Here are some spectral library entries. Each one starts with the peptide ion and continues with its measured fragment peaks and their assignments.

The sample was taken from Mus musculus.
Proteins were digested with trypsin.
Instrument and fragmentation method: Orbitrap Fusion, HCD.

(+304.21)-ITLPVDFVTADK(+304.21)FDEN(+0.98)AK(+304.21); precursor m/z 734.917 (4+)
(102.056,6.18) [imm E], (120.081,56.30) [imm F], (136.076,6.74), (169.134,7.56) [internal-PV-CO], (172.061,8.33),
(173.500,41.31), (185.129,6.62), (185.166,4.24), (197.129,5.36) [internal-PV], (213.161,6.28),
(226.119,6.49), (230.172,4.42), (235.109,6.23) [internal-DF-CO], (256.167,7.55), (259.094,12.55),
(263.104,8.27) [internal-DF], (301.105,10.59), (305.216,13.06) [cleaved tag], (312.157,56.45) [internal-PVD], (341.147,4.77),
(365.248,6.99), (388.291,14.66), (418.301,15.50) [b1], (430.148,12.46), (451.324,45.48) [y1],
(459.227,4.96) [internal-PVDF], (472.296,9.50), (501.337,4.58) [b2-H2O], (519.350,28.37) [b2], (522.361,29.08) [y2],
(543.233,4.47), (544.235,5.66), (545.832,7.28), (548.376,11.05), (604.438,6.82) [a3],
(608.358,6.63), (611.354,11.49), (614.270,13.35), (614.424,18.62) [b3-H2O], (631.432,9.95),
(632.435,100.00) [b3], (637.389,16.21) [y3], (691.416,9.53), (698.398,7.68), (707.397,5.01),
(720.424,9.48) [internal-TADK(+304.21)], (730.920,13.23) [y7²⁺], (748.420,6.34) [y4-H2O], (766.433,11.69) [y4], (788.434,12.56) [y8²⁺],
(823.954,12.40) [y9²⁺], (828.558,15.78) [b5], (873.973,4.32), (874.477,38.13) [y10²⁺], (881.464,10.95) [y5],
(943.584,71.73) [b6], (982.526,4.73), (990.515,4.39), (997.547,5.06) [y12²⁺], (1028.529,9.06) [y6],
(1055.063,6.24) [y13²⁺], (1090.651,12.94) [b7], (1111.564,5.21), (1226.594,8.10)
Reliability: very high

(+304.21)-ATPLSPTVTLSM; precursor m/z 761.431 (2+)
(106.502,2.06), (136.076,2.78), (150.058,5.64) [y1], (167.652,2.30), (171.113,8.39) [internal-TP-CO],
(173.129,4.53) [internal-LS-CO], (173.492,6.17), (173.501,48.54), (181.037,2.58), (181.097,22.22) [internal-TP-H2O],
(185.092,2.79) [internal-SP], (187.144,11.73) [internal-TL-CO], (199.108,20.41) [internal-TP], (201.124,5.54) [internal-LS], (215.139,6.34) [internal-TL],
(237.091,14.15) [y2], (238.611,2.80), (256.917,2.89), (257.769,2.68), (257.853,2.82),
(258.192,2.63), (268.130,16.04), (279.177,3.73), (280.166,10.92) [internal-PLS-H2O], (284.161,7.53) [internal-TVT-H2O],
(287.681,11.65), (293.831,2.73), (298.177,9.73) [internal-PLS], (302.172,4.26) [internal-TVT], (344.725,2.73),
(376.253,19.81) [b1], (378.734,6.37), (381.214,32.91), (387.739,11.43), (399.224,8.09) [internal-TPLS],
(413.263,3.81), (433.275,5.55), (459.292,5.41) [b2-H2O], (468.246,4.72), (468.779,5.15),
(476.672,3.20), (476.773,3.59), (476.813,4.48), (477.300,51.86) [b2], (477.784,6.72),
(523.452,3.09), (535.270,19.65), (577.843,3.49), (648.355,15.67), (659.443,10.89) [a4],
(664.308,3.69), (687.438,48.51) [b4], (746.472,7.62) [a5], (756.459,31.23) [b5-H2O], (774.470,100.00) [b5],
(774.552,3.72), (786.614,3.11), (920.560,3.29), (954.561,10.05) [b7-H2O], (972.572,11.30) [b7],
(1154.674,3.99) [b9-H2O], (1155.679,4.51) [b9-H2O iso1], (1253.065,3.23)
Reliability: very high

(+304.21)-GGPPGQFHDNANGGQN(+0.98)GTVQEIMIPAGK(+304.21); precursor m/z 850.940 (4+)
(149.521,7.33), (149.531,7.85), (149.540,14.37), (149.549,24.21), (149.559,42.71),
(149.569,44.83), (149.579,23.42), (149.588,13.11), (149.598,10.60), (149.608,6.79),
(149.625,8.08), (149.635,6.62), (173.501,11.96), (230.170,9.00), (258.109,16.35) [internal-QE],
(271.691,6.98), (274.576,6.77), (288.396,6.66), (305.215,10.90) [cleaved tag], (305.938,7.10),
(332.315,6.57), (338.721,27.84) [y4²⁺], (419.259,9.40) [b2], (431.331,7.42), (451.322,36.70) [y1],
(507.343,6.79), (508.344,35.06) [y2], (548.376,33.58), (559.866,22.11), (564.404,10.32),
(579.380,19.75) [y3], (656.326,13.23) [b10²⁺], (675.433,11.99), (676.434,100.00) [y4], (691.842,14.97) [b11²⁺],
(740.183,7.10), (748.865,13.50) [b12²⁺], (777.378,13.17) [b13²⁺], (789.517,10.97) [y5], (790.037,19.92),
(801.961,17.69), (805.891,11.70) [b14²⁺], (818.995,8.33), (869.919,45.94) [b15²⁺], (897.958,6.88),
(924.991,10.99), (927.434,17.00) [b16²⁺], (955.945,13.85) [b17²⁺], (976.540,7.13), (988.946,18.27),
(989.532,22.63), (990.018,12.23), (997.461,23.19) [b18-H2O²⁺], (998.559,9.54), (1006.467,15.21) [b18²⁺],
(1046.999,8.54) [b19-H2O²⁺], (1056.003,27.35) [b19²⁺], (1184.549,28.76) [b21²⁺], (1193.492,7.07), (1543.849,8.57),
(1584.544,12.23), (1584.755,10.37), (1799.249,8.08), (1849.056,7.83)
Reliability: very high

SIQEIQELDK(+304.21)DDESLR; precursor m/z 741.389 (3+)
(101.071,28.25) [imm Q], (110.071,11.13), (136.076,10.05), (173.129,100.00) [a2], (173.492,8.63),
(173.502,71.19), (175.119,22.64) [y1], (201.124,25.29) [b2], (212.103,9.50), (230.114,19.60) [internal-QE-CO],
(230.171,15.82), (233.181,7.45), (240.099,12.49) [internal-QE-H2O], (241.083,11.13), (242.150,7.56) [internal-IQ],
(258.109,47.56) [internal-QE], (305.215,8.45) [cleaved tag], (315.682,16.20), (329.182,25.98) [b3], (329.679,29.17),
(353.182,7.41) [internal-IQE-H2O], (354.167,11.05), (371.193,14.53) [internal-IQE], (375.236,15.99) [y3], (386.222,13.17),
(442.763,9.09), (451.323,19.29), (458.225,24.73) [b4], (504.280,28.83) [y4], (521.291,10.88),
(522.360,23.61), (583.823,42.46) [y7²⁺], (619.307,27.34) [y5], (622.321,6.70), (630.358,11.15),
(633.392,7.92), (641.337,21.46) [y8²⁺], (650.416,8.34), (658.348,14.47), (668.681,22.02),
(671.323,8.28), (679.335,16.08), (679.835,30.25), (697.879,38.70) [y9²⁺], (734.334,10.22) [y6],
(751.468,11.34), (762.401,36.99) [y10²⁺], (771.436,13.20), (772.430,6.76), (817.425,12.78) [y11-H2O²⁺],
(817.919,27.49) [y11-NH3²⁺], (826.430,33.89) [y11²⁺], (882.970,35.06) [y12²⁺], (917.432,7.11), (947.491,17.90) [y13²⁺],
(947.993,26.22) [y13²⁺ iso1], (1003.008,13.65) [y14-NH3²⁺], (1005.497,6.88), (1011.517,18.58) [y14²⁺], (1159.127,6.68),
(1473.698,8.00), (1491.701,6.62), (1535.775,6.69), (1733.573,6.84)
Reliability: very high

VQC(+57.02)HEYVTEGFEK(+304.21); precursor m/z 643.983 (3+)
(102.055,9.91) [imm E], (110.072,17.87) [imm H], (120.081,58.54) [imm F], (120.086,9.80), (122.073,5.26),
(136.076,15.36) [imm Y], (143.491,5.49), (146.267,5.82), (149.504,6.46), (149.530,7.61),
(149.540,14.65), (149.549,26.42), (149.559,50.73), (149.570,45.04), (149.580,27.86),
(149.589,12.24), (149.599,8.50), (149.607,10.50), (149.617,7.43), (168.708,6.03),
(173.498,17.94), (175.119,12.78), (177.103,16.93), (191.084,6.17), (194.780,6.40),
(228.135,8.58) [b2], (230.171,8.64), (231.099,9.45), (267.110,9.17), (270.173,5.96),
(281.681,10.93) [y2-H2O²⁺], (288.119,7.45) [internal-TEG], (305.215,9.38) [cleaved tag], (337.535,8.04), (361.283,7.11),
(388.166,7.10) [b3], (388.289,7.95), (395.172,7.79), (450.321,10.93), (451.322,59.72) [y1],
(562.356,12.10) [y2-H2O], (580.365,42.68) [y2], (596.694,7.87), (599.011,9.74), (622.032,10.38),
(622.366,100.00), (654.269,20.12) [b5], (784.456,19.54) [y4], (789.334,10.25) [a6], (810.678,9.00),
(817.333,23.72) [b6], (817.938,8.16), (851.970,9.55), (852.480,14.44), (855.485,22.73),
(884.985,7.53), (887.485,11.67), (913.497,8.15) [y5], (916.398,17.29) [b7], (923.175,7.79),
(999.441,12.23) [b8-H2O], (1325.623,7.70), (1540.823,10.87), (1579.411,8.95)
Reliability: very high